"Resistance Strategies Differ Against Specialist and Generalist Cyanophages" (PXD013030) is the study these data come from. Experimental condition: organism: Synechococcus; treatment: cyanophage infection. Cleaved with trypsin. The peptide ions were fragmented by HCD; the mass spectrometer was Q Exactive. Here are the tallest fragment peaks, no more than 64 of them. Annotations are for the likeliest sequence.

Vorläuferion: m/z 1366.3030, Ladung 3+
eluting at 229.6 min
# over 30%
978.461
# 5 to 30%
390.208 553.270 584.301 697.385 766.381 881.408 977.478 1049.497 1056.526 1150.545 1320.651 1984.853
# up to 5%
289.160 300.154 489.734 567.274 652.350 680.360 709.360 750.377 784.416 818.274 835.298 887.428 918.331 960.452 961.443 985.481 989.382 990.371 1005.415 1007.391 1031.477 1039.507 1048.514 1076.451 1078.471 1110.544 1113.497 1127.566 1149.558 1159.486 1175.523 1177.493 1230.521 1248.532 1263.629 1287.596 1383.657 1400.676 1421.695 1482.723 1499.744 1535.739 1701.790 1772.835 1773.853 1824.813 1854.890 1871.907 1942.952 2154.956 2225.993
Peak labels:
  289.16 y2 +NR
  390.21 y3 +T
  553.27 y4 +Y
  709.36 y6 +GV
  766.38 y7 +G
  881.41 y8 +N(+0.98)
  978.46 y9 +P
  489.73 y9(2+)
  1049.50 y10 +A
  1150.55 y11 +T
  1263.63 y12 +L
  1320.65 y13 +G
  1421.70 y14 +T
  1535.74 y15 +N
  1824.81 y17 +C(+57.02)E
  1984.85 y18 +C(+57.02)
  2154.96 y20 +GI
  2225.99 y21 +A
  1113.50 y21(2+)
  300.15 b3 +LDA
  584.30 b6 +VNA
  697.39 b7 +L
  784.42 b8 +S
  1056.53 b11 +SNA
  1127.57 b12 +A
  1287.60 b13 +C(+57.02)
  1400.68 b14 +I
  1499.74 b15 +V
  1701.79 b17 +SD
  1772.84 b18 +A
  1871.91 b19 +V
  1942.95 b20 +A
  960.45 y9-H2O
  1031.48 y10-H2O
  567.27 b6-NH3
  680.36 b7-NH3
  1039.51 b11-NH3
  1110.54 b12-NH3
  1383.66 b14-NH3
  1482.72 b15-NH3
  1854.89 b19-NH3
  1773.85 b18+i
Peptide candidates:
1) LDAVNALSSNAAC(+57.02)IVSDAVAGIC(+57.02)C(+57.02)ENTGLTAPN(+0.98)GGVYTNR (prob. 99%)
Theoretical neutral mass: 4095.8936 Da | Matched intensity: 84% | Bond coverage: 28 of 39 | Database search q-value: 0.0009 | Observed mass: 4095.887 Da